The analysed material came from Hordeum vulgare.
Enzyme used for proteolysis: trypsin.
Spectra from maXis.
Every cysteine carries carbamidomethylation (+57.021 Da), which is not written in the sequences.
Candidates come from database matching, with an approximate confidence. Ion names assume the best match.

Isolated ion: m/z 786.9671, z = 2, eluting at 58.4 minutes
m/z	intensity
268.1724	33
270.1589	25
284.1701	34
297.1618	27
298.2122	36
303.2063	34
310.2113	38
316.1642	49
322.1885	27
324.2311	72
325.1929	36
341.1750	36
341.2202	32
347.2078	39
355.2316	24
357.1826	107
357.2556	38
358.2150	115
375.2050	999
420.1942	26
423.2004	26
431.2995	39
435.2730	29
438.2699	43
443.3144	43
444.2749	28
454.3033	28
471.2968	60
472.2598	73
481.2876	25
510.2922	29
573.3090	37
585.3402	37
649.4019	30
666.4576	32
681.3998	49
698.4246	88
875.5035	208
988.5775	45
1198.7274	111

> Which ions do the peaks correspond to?
303.2063 [y3 +GVK], 431.2995 [y4 +K], 649.4019 [y6 +AF], 875.5035 [y8 +PE], 988.5775 [y9 +L], 1198.7274 [y11 +PL], 375.2050 [b3 +NLF], 472.2598 [b4 +P], 585.3402 [b5 +L], 698.4246 [b6 +L], 681.3998 [b6-17], 347.2078 [a3], 324.2311 [internal PLL], 358.2150 [internal LFP], 471.2968 [internal LFPL], 573.3090 [internal PEAFK]

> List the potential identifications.
NLFPLLPEAFKGVK [near certain, 99%]

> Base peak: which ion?
Peak at m/z 375.2050, assigned b3: the first 3 residues (NLF), charge 1+.

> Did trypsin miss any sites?
The number of missed sites is 1: after K11.

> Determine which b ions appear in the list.
b3, b4, b5 and b6.

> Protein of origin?
Ketol-acid reductoisomerase (F2D434), residues 94 to 107; number of other genes with the same peptide: 1.